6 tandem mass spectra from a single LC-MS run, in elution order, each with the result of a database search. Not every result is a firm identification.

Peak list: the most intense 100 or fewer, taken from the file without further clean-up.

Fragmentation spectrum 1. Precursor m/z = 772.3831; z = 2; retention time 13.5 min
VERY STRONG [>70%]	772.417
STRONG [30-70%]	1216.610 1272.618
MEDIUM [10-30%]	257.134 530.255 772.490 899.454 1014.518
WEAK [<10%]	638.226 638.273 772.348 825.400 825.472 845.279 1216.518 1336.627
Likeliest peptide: SAIEEDSITQTPPR
Confidence in the match: 0.60
Annotation:
1014.518: y9
530.255: b5
1272.618: b12

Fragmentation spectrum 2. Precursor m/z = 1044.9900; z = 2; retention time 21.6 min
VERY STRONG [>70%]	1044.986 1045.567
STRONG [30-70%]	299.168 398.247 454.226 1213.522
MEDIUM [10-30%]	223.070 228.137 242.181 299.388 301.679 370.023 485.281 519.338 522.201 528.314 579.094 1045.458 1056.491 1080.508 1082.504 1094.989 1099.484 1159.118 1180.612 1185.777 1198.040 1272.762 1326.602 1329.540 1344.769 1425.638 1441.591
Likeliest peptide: LNAVSYDLDNSNTDISGYK
Confidence in the match: 0.90
Molecular formula: C89H137N23O35
Monoisotopic mass: 2087.9647 Da
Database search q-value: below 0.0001
Order taken from the database: L1-N2, S5-D7, D9-I15, S16-K19
Annotation:
454.226: y4
1213.522: y11
1326.602: y12
228.137: b2
299.168: b3
398.247: b4
1080.508: y10-H2O
1044.986: precursor²⁺

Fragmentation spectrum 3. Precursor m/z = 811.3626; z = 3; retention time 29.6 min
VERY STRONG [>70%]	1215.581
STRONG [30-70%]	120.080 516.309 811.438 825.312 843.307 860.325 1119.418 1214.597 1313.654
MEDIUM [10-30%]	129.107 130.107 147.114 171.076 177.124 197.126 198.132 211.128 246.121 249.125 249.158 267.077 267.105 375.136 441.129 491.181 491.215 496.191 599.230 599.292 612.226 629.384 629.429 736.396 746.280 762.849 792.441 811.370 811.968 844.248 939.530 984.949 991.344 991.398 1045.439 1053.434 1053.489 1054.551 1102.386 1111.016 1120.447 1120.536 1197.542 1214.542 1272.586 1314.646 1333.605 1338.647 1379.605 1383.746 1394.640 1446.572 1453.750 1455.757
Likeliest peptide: C(cam)LEDNGGNMQVC(cam)DFYLQQLK
Confidence in the match: 0.90
Molecular formula: C102H158N28O35S3
Monoisotopic mass: 2431.0607 Da
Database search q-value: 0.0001
Order taken from the database: C1-G7, F14-L16, Q17-L19
Annotation:
147.114: y1
516.309: y4
939.530: y7
1054.551: y8
1214.597: y9
1313.654: y10
746.280: b7
860.325: b8
991.344: b9
1119.418: b10
1197.542: y9-NH3
599.292: y9-NH3²⁺
843.307: b8-NH3
1102.386: b10-NH3
375.136: internal VC(cam)D
120.080: immonium F

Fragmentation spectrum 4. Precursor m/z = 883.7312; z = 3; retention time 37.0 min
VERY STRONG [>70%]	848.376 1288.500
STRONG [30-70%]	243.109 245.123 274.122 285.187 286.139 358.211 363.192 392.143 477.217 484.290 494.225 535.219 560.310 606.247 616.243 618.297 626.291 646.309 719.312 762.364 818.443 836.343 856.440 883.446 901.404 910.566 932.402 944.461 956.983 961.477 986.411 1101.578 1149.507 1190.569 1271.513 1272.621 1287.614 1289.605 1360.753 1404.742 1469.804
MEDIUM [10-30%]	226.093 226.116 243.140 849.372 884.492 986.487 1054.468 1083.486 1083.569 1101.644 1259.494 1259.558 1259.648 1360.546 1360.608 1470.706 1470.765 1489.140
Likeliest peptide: NQEYAIEILDTAGQDEFSMMSEK
Confidence in the match: 0.90
Molecular formula: C112H173N27O43S2
Monoisotopic mass: 2648.1622 Da
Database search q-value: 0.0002
Order taken from the database: N1-Q2, E3-Y4, I6-E7, L9-A12, Q14-M19, S21-K23
Annotation:
363.192: y3
494.225: y4
616.243: y10²⁺
1288.500: y11
901.404: y16²⁺
243.109: b2
535.219: b4
606.247: b5
848.376: b7
961.477: b8
1271.513: y11-NH3
836.343: y15-NH3²⁺
1259.558: y22-NH3²⁺
1272.621: b11-H2O
392.143: internal DEF
849.372: b7+i

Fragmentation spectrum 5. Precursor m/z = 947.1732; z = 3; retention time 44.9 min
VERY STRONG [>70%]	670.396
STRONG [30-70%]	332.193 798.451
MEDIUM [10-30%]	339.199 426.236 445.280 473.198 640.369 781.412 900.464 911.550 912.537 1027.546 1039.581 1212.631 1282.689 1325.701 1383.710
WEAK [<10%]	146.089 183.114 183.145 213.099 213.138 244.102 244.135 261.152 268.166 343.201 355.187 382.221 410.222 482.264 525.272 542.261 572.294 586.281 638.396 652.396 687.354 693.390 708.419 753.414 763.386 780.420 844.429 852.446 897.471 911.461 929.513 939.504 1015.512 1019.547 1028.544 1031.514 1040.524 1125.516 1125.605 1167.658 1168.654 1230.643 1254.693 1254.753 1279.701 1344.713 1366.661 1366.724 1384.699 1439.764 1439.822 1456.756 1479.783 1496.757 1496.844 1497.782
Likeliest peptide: ATIGTTLADALDSLITDQQIQPQLANK
Confidence in the match: 0.90
Molecular formula: C122H207N33O44
Monoisotopic mass: 2838.4975 Da
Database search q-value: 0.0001
Order taken from the database: A1-G4, T5-D9, A10-S13, P22-Q23, N26-K27
Annotation:
261.152: y2
332.193: y3
445.280: y4
670.396: y6
798.451: y7
911.550: y8
1039.581: y9
1167.658: y10
1282.689: y11
1383.710: y12
1496.844: y13
343.201: b4
844.429: b9
1230.643: b13
244.135: y2-NH3
781.412: y7-NH3
1366.724: y12-NH3
1479.783: y13-NH3
268.166: b3-H2O
426.236: b5-H2O
640.369: b7-H2O
897.471: b10-H2O
1125.605: b12-H2O
1212.631: b13-H2O
1325.701: b14-H2O
473.198: internal TDQQ
1168.654: y10+i

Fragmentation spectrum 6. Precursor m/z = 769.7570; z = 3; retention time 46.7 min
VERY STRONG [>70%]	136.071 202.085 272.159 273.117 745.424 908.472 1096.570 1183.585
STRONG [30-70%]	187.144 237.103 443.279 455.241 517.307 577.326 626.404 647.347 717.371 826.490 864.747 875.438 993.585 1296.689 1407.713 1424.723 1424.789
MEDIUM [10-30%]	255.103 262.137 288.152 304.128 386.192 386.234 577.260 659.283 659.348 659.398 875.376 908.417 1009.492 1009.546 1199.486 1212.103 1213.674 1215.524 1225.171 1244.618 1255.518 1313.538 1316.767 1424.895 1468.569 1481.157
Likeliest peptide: NSAISLALLQLSSTYVEIASAR
Confidence in the match: 0.90
Molecular formula: C101H171N27O34
Monoisotopic mass: 2306.2482 Da
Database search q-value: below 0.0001
Order taken from the database: N1-S2, I4-L9, V16-E17, I18-R22
Annotation:
517.307: y5
745.424: y7
908.472: y8
1009.546: y9
1096.570: y10
1183.585: y11
1296.689: y12
1424.723: y13
202.085: b2
273.117: b3
1407.713: y13-NH3
993.585: b10-H2O
272.159: internal SAI

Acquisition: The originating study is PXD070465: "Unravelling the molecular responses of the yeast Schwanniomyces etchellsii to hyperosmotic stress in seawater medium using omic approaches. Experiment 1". The sample: organism: Schwanniomyces etchellsii; strain: CECT 11406; material: yeast cells. Digest: trypsin. The instrument was TripleTOF 6600+.